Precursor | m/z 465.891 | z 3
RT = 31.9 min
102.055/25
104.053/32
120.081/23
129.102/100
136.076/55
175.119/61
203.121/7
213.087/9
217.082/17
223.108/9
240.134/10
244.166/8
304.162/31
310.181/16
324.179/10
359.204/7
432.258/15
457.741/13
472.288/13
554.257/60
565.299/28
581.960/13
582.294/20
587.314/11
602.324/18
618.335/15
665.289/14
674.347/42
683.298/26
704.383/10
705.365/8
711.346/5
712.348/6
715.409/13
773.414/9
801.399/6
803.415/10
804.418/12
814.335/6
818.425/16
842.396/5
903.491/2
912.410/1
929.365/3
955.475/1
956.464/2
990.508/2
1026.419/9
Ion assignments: 175.119 [y1 +R] | 304.162 [y2 +E] | 554.257 [y4 +SY] | 683.298 [y5 +E] | 814.335 [y6 +M] | 929.365 [y7 +D] | 1026.419 [y8 +P] | 665.289 [y5-H2O] | 565.299 [b5-NH3] | 912.410 [b8-NH3] | 102.055 [imm E] | 104.053 [imm M] | 136.076 [imm Y]
Proposed peptides:
  QIKPDMESYER (confident, 99%)
Molecular formula: C59H94N16O21S
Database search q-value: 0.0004
Precursor neutral mass: 1394.651 Da
Residues whose order the peaks leave open: Q1-K3, S8-Y9

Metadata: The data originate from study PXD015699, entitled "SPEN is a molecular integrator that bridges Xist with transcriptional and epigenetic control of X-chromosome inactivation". The sample derives from Mus musculus. The proteins were cleaved with trypsin. Spectra were recorded on Q Exactive HF-X using HCD fragmentation.